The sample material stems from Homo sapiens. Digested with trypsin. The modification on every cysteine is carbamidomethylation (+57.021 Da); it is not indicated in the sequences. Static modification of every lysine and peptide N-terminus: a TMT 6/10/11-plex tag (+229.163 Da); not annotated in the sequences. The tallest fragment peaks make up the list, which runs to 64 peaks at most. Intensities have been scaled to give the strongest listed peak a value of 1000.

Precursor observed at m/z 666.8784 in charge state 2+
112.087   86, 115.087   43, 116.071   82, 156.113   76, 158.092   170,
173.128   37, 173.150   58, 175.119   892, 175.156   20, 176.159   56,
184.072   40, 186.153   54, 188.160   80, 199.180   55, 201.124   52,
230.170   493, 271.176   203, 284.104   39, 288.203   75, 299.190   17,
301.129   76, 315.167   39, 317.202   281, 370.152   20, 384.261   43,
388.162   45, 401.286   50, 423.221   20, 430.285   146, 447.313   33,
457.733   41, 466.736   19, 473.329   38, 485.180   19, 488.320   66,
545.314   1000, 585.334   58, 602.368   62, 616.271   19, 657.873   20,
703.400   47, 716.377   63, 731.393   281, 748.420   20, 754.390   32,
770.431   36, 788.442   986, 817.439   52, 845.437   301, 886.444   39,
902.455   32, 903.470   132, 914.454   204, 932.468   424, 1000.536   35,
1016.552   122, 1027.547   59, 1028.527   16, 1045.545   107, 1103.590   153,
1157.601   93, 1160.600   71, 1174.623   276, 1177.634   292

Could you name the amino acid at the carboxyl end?
Arginine, written R.

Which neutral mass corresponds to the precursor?
(m/z − 1.00728) × 2 = 1331.742 Da.

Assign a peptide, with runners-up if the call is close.
SLDWNSLLR 99%

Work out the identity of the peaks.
{"112.09": "immonium R-NH3", "158.09": "y(1)-NH3", "173.13": "internal SL-CO", "175.12": "y(1)", "201.12": "internal SL", "230.17": "cleaved tag", "271.18": "y(2)-NH3", "288.20": "y(2)", "301.13": "internal WN", "315.17": "internal NSL", "317.20": "b(1)", "370.15": "internal WNS-H2O", "384.26": "y(3)-NH3", "388.16": "internal WNS", "401.29": "y(3)", "430.29": "b(2)", "488.32": "y(4)", "545.31": "b(3)", "585.33": "y(5)-NH3", "602.37": "y(5)", "657.87": "p-H2O 2+", "703.40": "a(4)", "731.39": "b(4)", "770.43": "y(6)-H2O", "788.44": "y(6)", "817.44": "a(5)", "845.44": "b(5)", "886.44": "y(7)-NH3", "903.47": "y(7)", "914.45": "b(6)-H2O", "932.47": "b(6)", "1016.55": "y(8)", "1027.55": "b(7)-H2O", "1028.53": "b(7)-NH3", "1045.55": "b(7)"}

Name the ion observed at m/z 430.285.
m/z 430.285 is b(2): the first 2 residues (SL), charge 1+.

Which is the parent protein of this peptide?
Microtubule-associated serine/threonine-protein kinase 4 (MAST4, O15021), residues 845 to 853.

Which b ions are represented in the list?
b1, b2, b3, b4, b5, b6 and b7.

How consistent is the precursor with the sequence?
Expected m/z 666.8773; deviation +1.7 ppm.